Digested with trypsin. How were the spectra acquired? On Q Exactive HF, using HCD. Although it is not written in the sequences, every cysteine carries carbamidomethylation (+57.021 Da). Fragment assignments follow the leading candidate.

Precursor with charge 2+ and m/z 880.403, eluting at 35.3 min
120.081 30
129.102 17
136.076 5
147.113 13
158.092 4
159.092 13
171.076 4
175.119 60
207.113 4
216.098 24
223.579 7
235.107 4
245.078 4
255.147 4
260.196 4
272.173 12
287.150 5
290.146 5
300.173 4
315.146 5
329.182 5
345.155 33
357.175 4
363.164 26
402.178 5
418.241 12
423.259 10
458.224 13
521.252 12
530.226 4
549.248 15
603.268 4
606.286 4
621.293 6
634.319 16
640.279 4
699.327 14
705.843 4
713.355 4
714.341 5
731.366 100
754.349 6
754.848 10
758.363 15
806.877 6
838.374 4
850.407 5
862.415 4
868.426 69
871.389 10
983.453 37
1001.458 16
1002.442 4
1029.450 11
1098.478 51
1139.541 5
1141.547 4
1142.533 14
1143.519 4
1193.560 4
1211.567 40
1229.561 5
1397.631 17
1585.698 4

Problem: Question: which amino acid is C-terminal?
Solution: That is arginine (R).

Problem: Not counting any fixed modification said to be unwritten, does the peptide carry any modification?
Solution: None.

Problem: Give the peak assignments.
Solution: 731.37: y6, 868.43: y7, 175.12: y1, 1098.48: y9, 1211.57: y10, 983.45: y8, 345.16: b3-H2O, 120.08: Imm-F, 363.16: b3, 216.10: int SQ, 1397.63: y11, 634.32: y5, 549.25: b4, 699.33: y11²⁺, 159.09: Imm-W, 272.17: int WL-CO, 418.24: y3, 521.25: a4, 1029.45: b8, 871.39: prec-H2O²⁺, 754.85: y12-NH3²⁺, 806.88: y13²⁺, 754.35: y12-H2O²⁺, 287.15: int QW-CO, 402.18: int SQW, 315.15: int QW, 850.41: y7-H2O, 714.34: y6-NH3, 290.15: y2, 1585.70: b13, 530.23: int WLDD, 207.11: a2, 235.11: b2, 1193.56: y10-H2O, 713.36: y6-H2O, 300.17: int WL, 606.29: y10²⁺, 158.09: y1-NH3

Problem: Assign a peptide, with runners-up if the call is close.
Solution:
1. FSQWLDDHPSEKDR (99%)

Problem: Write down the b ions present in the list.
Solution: b2, b3, b4, b8 and b13.

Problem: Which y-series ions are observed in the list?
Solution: y1, y2, y3, y5, y6, y7, y8, y9, y10, y11 and y13.

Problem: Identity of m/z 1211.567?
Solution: For m/z 1211.567, the assignment is y10: the last 10 residues (LDDHPSEKDR), charge 1+.